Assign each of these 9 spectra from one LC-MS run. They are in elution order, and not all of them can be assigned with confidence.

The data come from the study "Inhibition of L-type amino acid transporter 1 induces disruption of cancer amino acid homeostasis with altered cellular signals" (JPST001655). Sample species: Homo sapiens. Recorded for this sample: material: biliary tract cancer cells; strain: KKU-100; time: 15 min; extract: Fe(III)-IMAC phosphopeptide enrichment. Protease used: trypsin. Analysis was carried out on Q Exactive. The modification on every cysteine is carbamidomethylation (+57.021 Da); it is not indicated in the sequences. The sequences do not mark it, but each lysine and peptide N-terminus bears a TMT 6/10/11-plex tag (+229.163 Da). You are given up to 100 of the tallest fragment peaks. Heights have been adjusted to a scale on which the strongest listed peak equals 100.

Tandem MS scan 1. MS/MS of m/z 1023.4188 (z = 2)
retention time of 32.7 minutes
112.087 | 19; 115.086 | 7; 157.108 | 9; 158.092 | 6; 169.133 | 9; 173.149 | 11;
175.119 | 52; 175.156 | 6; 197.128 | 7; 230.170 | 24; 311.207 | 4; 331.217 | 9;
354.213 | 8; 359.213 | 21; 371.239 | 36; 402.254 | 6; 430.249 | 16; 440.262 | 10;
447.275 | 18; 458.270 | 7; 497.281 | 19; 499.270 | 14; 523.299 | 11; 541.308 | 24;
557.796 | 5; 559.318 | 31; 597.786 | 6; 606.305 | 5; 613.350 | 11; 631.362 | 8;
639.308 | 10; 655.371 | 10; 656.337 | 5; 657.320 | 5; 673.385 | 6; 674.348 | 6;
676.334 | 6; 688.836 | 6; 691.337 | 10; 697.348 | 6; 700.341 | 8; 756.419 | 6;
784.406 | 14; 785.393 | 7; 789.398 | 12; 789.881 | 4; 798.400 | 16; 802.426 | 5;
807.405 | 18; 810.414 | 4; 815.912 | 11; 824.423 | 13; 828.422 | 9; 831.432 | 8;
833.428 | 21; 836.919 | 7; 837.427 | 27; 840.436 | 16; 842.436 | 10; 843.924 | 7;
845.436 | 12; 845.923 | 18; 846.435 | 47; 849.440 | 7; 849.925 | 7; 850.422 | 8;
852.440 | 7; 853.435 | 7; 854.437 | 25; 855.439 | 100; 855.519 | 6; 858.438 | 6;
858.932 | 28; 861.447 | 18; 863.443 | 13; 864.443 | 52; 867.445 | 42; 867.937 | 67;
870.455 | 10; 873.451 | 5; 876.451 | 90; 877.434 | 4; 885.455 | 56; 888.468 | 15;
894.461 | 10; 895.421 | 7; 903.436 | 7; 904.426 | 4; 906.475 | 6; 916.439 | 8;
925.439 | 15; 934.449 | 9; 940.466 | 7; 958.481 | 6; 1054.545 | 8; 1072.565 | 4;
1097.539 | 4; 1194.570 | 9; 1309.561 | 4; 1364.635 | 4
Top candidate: EASRES(+79.97)S(+79.97)RDTS(+79.97)PVR (leaning, 75%); else EASRES(+79.97)S(+79.97)RDT(+79.97)SPVR (doubtful, 15%)
These differ only in where the modification sits.
Annotated peaks under the best match: 175.119 (y1) | 371.239 (y3) | 359.213 (b1) | 430.249 (b2) | 673.385 (b4) | 802.426 (b5) | 157.108 (y1-H2O) | 158.092 (y1-NH3) | 354.213 (y3-NH3) | 440.262 (y4-H3PO4) | 541.308 (y5-H3PO4) | 656.337 (y6-H3PO4) | 499.270 (b3-H2O) | 655.371 (b4-H2O) | 785.393 (b5-NH3) | 1309.561 (b9-H3PO4) | 331.217 (a1) | 402.254 (a2) | 112.087 (imm. R-NH3) | 230.170 (cleaved tag)

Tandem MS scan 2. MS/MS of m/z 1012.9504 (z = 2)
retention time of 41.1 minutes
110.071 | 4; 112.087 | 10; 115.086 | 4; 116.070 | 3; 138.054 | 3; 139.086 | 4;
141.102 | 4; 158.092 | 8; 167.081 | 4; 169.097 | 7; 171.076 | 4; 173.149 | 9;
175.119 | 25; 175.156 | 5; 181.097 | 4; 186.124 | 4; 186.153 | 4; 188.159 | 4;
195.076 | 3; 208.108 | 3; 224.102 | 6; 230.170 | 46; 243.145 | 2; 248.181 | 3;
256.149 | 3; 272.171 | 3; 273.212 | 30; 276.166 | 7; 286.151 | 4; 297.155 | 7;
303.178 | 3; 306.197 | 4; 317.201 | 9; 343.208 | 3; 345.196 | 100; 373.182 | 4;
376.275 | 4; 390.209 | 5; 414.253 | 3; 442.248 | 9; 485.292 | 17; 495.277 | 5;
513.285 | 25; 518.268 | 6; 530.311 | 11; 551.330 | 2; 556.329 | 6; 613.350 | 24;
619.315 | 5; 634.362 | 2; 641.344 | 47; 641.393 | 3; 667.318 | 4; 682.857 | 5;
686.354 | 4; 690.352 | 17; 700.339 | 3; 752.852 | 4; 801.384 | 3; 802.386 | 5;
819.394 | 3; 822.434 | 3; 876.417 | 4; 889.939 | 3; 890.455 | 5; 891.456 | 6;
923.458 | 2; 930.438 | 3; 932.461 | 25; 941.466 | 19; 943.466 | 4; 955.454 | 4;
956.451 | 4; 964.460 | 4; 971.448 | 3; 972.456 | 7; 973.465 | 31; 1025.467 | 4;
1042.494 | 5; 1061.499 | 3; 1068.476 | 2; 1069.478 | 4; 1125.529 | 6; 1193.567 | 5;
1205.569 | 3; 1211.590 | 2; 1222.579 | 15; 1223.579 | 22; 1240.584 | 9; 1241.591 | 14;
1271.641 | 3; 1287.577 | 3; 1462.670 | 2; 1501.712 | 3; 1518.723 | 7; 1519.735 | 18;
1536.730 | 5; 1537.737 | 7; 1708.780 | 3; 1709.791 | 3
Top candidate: DPAQPM(+15.99)S(+79.97)PGEATQSGAR (confident, 99%)
PTMs: oxidation on M6 and phosphorylation on S7
Bonds covered: 13 of 16
Annotated peaks: 175.119 (y1) | 303.178 (y3) | 390.209 (y4) | 518.268 (y5) | 619.315 (y6) | 690.352 (y7) | 819.394 (y8) | 876.417 (y9) | 973.465 (y10) | 345.196 (b1) | 442.248 (b2) | 513.285 (b3) | 641.344 (b4) | 158.092 (y1-NH3) | 286.151 (y3-NH3) | 373.182 (y4-NH3) | 801.384 (y8-H2O) | 955.454 (y10-H2O) | 1042.494 (y11-H3PO4) | 495.277 (b3-H2O) | 317.201 (a1) | 414.253 (a2) | 485.292 (a3) | 613.350 (a4) | 141.102 (internal PA-CO) | 169.097 (internal PA) | 297.155 (internal PAQ) | 112.087 (imm. R-NH3) | 230.170 (cleaved tag) | 956.451 (y10-H2O 13C)

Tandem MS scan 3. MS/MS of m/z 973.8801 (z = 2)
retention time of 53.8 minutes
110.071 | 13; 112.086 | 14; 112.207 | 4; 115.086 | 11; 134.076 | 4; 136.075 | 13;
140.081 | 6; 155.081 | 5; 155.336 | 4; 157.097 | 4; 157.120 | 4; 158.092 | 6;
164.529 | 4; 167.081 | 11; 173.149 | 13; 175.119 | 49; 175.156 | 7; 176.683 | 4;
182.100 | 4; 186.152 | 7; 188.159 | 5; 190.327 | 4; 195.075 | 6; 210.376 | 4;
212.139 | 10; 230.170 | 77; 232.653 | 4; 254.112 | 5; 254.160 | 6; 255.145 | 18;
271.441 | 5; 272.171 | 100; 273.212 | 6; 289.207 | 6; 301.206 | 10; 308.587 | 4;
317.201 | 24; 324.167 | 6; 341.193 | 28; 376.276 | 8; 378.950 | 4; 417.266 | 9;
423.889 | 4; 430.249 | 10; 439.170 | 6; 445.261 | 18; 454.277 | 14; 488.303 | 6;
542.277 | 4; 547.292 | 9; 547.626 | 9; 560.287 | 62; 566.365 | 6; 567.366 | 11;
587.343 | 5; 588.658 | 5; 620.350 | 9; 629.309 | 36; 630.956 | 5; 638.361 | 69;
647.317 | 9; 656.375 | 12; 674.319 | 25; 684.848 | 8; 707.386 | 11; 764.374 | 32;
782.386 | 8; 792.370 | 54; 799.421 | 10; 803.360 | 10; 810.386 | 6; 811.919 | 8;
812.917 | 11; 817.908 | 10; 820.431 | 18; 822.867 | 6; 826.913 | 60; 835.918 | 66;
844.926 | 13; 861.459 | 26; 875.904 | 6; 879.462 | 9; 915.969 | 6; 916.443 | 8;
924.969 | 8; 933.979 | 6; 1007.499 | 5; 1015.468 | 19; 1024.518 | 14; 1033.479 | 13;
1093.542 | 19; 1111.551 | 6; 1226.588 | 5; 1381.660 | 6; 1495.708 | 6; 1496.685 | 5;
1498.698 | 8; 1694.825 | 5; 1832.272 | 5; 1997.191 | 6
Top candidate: SQDSYPGS(+79.97)PS(+79.97)LS(+79.97)PR (fairly confident, 90%)
PTMs: phosphorylation on S8, phosphorylation on S10 and phosphorylation on S12
Bonds covered: 8 of 13
Annotated peaks: 175.119 (y1) | 272.171 (y2) | 439.170 (y3) | 317.201 (b1) | 445.261 (b2) | 560.287 (b3) | 647.317 (b4) | 810.386 (b5) | 158.092 (y1-NH3) | 254.160 (y2-H2O) | 255.145 (y2-NH3) | 341.193 (y3-H3PO4) | 454.277 (y4-H3PO4) | 542.277 (b3-H2O) | 629.309 (b4-H2O) | 792.370 (b5-H2O) | 1033.479 (b8-H3PO4) | 289.207 (a1) | 417.266 (a2) | 782.386 (a5) | 112.086 (imm. R-NH3) | 136.075 (imm. Y) | 230.170 (cleaved tag)

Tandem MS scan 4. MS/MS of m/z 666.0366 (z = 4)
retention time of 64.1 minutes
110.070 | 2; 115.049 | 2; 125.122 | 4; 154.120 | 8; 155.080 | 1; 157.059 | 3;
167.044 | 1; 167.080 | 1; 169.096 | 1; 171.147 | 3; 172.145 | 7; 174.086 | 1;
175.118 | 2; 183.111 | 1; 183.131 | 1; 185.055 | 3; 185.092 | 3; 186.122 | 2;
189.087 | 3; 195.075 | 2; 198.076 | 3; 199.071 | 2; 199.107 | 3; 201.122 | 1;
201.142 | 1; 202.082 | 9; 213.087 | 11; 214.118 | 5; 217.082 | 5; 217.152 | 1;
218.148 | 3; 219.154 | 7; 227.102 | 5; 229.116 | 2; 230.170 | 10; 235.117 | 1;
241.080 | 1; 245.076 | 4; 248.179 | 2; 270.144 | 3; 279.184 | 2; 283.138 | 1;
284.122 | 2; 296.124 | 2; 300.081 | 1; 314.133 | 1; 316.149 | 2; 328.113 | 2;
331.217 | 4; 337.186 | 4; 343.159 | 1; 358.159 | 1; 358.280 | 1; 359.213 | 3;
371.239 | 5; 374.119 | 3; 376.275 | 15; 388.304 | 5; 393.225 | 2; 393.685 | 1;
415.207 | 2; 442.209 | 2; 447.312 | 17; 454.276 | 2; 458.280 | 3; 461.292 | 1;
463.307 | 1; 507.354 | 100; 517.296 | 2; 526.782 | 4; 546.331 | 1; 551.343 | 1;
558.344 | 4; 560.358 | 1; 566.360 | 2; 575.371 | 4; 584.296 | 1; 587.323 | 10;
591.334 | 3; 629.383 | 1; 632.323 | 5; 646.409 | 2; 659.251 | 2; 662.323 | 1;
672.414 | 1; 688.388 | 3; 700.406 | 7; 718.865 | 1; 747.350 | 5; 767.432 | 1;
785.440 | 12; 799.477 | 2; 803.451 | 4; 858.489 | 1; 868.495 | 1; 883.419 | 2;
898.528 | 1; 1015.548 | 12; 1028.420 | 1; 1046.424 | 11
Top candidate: TWDDDS(+79.97)DPESETDPDAQAK with an M+1 precursor (tentative, 55%); else TWDDDSDPES(+79.97)ETDPDAQAK with an M+1 precursor (doubtful, 25%); else TWDDDSDPESET(+79.97)DPDAQAK with an M+1 precursor (doubtful, 20%)
These differ only in where the modification sits.
Annotated peaks under the best match: 376.275 (y1) | 447.312 (y2) | 575.371 (y3) | 646.409 (y4) | 858.489 (y6) | 331.217 (b1) | 517.296 (b2) | 632.323 (b3) | 747.350 (b4) | 558.344 (y3-NH3) | 629.383 (y4-NH3) | 1046.424 (b7-H3PO4) | 230.170 (cleaved tag)

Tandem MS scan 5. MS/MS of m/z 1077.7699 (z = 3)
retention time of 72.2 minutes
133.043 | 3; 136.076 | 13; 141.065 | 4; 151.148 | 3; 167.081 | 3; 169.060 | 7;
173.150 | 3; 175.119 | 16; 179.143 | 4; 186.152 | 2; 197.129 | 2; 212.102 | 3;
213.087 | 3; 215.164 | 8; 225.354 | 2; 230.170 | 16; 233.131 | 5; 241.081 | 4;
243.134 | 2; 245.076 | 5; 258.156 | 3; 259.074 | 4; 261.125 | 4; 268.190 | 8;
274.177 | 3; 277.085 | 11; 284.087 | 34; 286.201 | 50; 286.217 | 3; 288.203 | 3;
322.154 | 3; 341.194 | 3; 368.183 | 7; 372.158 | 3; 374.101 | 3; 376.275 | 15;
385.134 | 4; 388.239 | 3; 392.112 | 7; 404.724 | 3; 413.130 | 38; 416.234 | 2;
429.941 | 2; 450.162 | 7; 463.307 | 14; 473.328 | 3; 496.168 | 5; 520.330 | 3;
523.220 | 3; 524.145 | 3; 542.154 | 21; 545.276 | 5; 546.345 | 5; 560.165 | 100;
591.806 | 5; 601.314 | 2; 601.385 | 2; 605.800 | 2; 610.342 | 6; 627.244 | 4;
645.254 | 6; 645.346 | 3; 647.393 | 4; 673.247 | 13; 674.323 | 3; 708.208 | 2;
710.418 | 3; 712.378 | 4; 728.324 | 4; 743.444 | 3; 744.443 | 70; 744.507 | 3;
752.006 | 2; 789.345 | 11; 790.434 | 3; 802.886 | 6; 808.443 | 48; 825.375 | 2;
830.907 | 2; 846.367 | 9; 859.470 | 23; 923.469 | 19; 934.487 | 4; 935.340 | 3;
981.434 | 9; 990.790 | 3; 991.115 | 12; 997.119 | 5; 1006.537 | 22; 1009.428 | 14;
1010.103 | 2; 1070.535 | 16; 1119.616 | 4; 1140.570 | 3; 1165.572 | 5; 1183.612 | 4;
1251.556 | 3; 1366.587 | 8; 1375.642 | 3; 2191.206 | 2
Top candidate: GEEEDGYIEDCYVPQRSIY(+79.97)DT(+79.97)M(+15.99)R with an M+1 precursor (doubtful, 20%); else GEEEDGYIEDCY(+79.97)VPQRS(+79.97)IYDTM(+15.99)R with an M+1 precursor (doubtful, 20%); else GEEEDGYIEDCYVPQRS(+79.97)IY(+79.97)DTM(+15.99)R with an M+1 precursor (doubtful, 15%); else GEEEDGYIEDCY(+79.97)VPQRSIYDT(+79.97)M(+15.99)R with an M+1 precursor (doubtful, 15%)
These differ only in where the modification sits.
Annotated peaks under the best match: 175.119 (y1) | 322.154 (y2) | 673.247 (y9^2) | 416.234 (b2) | 545.276 (b3) | 674.323 (b4) | 789.345 (b5) | 846.367 (b6) | 1009.428 (b7) | 1251.556 (b9) | 1366.587 (b10) | 258.156 (y2-CH4SO) | 388.239 (a2) | 981.434 (a7) | 133.043 (imm. C(cam)) | 136.076 (imm. Y) | 230.170 (cleaved tag)

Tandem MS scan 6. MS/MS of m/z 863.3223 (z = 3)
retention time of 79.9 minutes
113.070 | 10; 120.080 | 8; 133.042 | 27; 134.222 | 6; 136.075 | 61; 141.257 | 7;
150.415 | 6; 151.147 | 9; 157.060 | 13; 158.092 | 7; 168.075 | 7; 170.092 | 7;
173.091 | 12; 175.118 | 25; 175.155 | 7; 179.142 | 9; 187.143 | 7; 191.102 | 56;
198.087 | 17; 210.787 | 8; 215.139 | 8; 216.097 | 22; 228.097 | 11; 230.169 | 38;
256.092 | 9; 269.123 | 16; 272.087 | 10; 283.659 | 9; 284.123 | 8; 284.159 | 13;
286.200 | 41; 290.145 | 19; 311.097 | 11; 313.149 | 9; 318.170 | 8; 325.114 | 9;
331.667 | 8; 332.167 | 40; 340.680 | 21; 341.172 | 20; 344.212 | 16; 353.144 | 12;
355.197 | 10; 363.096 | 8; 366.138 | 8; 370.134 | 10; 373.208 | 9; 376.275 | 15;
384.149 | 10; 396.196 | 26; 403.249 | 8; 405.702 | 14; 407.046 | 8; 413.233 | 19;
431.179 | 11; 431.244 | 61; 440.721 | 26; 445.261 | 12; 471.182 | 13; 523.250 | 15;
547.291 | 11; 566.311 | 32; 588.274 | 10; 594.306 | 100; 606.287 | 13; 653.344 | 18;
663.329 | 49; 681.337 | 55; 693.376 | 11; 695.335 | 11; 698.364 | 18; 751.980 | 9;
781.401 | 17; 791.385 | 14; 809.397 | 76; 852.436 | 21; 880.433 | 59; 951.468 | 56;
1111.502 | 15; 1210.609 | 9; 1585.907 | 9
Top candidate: GGSYSQAACSDS(+79.97)AQGS(+79.97)DVS(+79.97)LTA (doubtful, 30%); else GGSYSQAACS(+79.97)DS(+79.97)AQGSDVS(+79.97)LTA (doubtful, 25%); else GGSYSQAACS(+79.97)DSAQGS(+79.97)DVS(+79.97)LTA (doubtful, 20%); else GGSYSQAACS(+79.97)DS(+79.97)AQGS(+79.97)DVSLTA (doubtful, 10%)
These differ only in where the modification sits.
Annotated peaks under the best match: 191.102 (y2) | 471.182 (y4) | 344.212 (b2) | 431.244 (b3) | 594.306 (b4) | 681.337 (b5) | 809.397 (b6) | 880.433 (b7) | 951.468 (b8) | 1111.502 (b9) | 173.091 (y2-H2O) | 373.208 (y4-H3PO4) | 413.233 (b3-H2O) | 663.329 (b5-H2O) | 791.385 (b6-H2O) | 403.249 (a3) | 566.311 (a4) | 653.344 (a5) | 781.401 (a6) | 852.436 (a7) | 187.143 (internal LT-CO) | 198.087 (internal SQ-H2O) | 215.139 (internal LT) | 216.097 (internal SQ) | 363.096 (internal CSD) | 133.042 (imm. C(cam)) | 136.075 (imm. Y) | 230.169 (cleaved tag)

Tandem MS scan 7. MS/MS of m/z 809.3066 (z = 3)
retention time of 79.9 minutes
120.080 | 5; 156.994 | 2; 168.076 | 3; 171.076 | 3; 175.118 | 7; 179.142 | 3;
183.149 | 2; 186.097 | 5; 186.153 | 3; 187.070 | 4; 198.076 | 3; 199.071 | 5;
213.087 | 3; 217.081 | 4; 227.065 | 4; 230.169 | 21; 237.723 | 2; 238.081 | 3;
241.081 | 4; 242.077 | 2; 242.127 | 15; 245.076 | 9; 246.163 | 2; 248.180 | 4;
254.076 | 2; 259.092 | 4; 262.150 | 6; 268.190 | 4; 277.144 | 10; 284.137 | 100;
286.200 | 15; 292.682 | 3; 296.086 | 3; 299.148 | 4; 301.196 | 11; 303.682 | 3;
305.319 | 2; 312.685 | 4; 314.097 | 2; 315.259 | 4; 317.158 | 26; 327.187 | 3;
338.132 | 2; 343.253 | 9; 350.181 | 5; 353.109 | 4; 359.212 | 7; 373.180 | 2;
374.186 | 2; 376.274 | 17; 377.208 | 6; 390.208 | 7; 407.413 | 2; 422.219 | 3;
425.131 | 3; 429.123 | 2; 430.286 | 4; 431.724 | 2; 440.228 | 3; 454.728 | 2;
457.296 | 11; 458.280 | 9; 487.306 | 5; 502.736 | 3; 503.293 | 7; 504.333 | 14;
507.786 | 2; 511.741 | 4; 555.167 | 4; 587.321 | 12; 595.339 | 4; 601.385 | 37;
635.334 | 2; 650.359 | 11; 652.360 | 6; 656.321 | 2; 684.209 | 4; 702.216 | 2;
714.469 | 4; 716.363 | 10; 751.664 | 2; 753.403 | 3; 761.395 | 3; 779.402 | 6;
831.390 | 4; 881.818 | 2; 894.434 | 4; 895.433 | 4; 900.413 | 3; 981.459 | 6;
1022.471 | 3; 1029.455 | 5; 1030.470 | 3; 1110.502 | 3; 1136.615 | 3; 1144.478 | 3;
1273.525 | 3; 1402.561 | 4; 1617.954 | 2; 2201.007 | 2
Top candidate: INS(+79.97)S(+79.97)GES(+79.97)GDESDEFLQSR (leaning, 80%)
Annotated peaks: 175.118 (y1) | 262.150 (y2) | 390.208 (y3) | 503.293 (y4) | 650.359 (y5) | 779.402 (y6) | 894.434 (y7) | 981.459 (y8) | 1110.502 (y9) | 343.253 (b1) | 457.296 (b2) | 373.180 (y3-NH3) | 761.395 (y6-H2O) | 315.259 (a1) | 120.080 (imm. F) | 230.169 (cleaved tag) | 895.433 (y7 13C)

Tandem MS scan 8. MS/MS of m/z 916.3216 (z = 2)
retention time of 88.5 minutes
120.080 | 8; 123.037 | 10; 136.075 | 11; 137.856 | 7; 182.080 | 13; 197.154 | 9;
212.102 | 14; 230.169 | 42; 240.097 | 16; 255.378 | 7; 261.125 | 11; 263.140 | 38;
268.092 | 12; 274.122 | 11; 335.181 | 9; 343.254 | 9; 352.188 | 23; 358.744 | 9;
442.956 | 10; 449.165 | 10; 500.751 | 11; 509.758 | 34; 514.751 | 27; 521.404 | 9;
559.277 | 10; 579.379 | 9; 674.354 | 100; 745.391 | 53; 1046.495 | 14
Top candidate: ISEDAMS(+79.97)TAS(+79.97)S(+79.97)TY (doubtful, 20%); else ISEDAMS(+79.97)TAS(+79.97)ST(+79.97)Y (doubtful, 15%); else ISEDAMS(+79.97)TASS(+79.97)T(+79.97)Y (doubtful, 10%); else ISEDAMST(+79.97)AS(+79.97)S(+79.97)TY (doubtful, 5%)
These differ only in where the modification sits.
Annotated peaks under the best match: 182.080 (y1) | 343.254 (b1) | 674.354 (b4) | 745.391 (b5) | 1046.495 (b8-H3PO4) | 136.075 (imm. Y) | 230.169 (cleaved tag)

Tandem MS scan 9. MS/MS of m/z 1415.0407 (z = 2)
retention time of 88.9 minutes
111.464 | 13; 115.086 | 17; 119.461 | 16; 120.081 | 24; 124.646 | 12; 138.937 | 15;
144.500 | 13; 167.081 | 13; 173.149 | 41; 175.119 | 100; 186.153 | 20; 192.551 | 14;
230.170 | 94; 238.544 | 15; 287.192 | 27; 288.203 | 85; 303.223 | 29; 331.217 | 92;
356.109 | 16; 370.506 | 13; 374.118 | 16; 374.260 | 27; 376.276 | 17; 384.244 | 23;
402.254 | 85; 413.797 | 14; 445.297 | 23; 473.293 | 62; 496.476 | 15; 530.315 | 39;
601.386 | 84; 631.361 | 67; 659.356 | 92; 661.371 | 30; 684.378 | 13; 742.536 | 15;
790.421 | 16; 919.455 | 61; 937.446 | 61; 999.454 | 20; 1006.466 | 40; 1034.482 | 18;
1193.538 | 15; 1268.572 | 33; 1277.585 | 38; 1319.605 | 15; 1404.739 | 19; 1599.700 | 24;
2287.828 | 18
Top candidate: TAAGEYDS(+79.97)VS(+79.97)ES(+79.97)EDEEMLEIR (confident, 98%)
PTMs: phosphorylation on S8, phosphorylation on S10 and phosphorylation on S12
Bonds covered: 11 of 20
Annotated peaks: 175.119 (y1) | 288.203 (y2) | 661.371 (y5) | 919.455 (y7) | 1034.482 (y8) | 331.217 (b1) | 402.254 (b2) | 473.293 (b3) | 530.315 (b4) | 659.356 (b5) | 937.446 (b7) | 384.244 (b2-H2O) | 1006.466 (b8-H3PO4) | 303.223 (a1) | 374.260 (a2) | 445.297 (a3) | 631.361 (a5) | 356.109 (internal EDE-H2O) | 374.118 (internal EDE) | 230.170 (cleaved tag)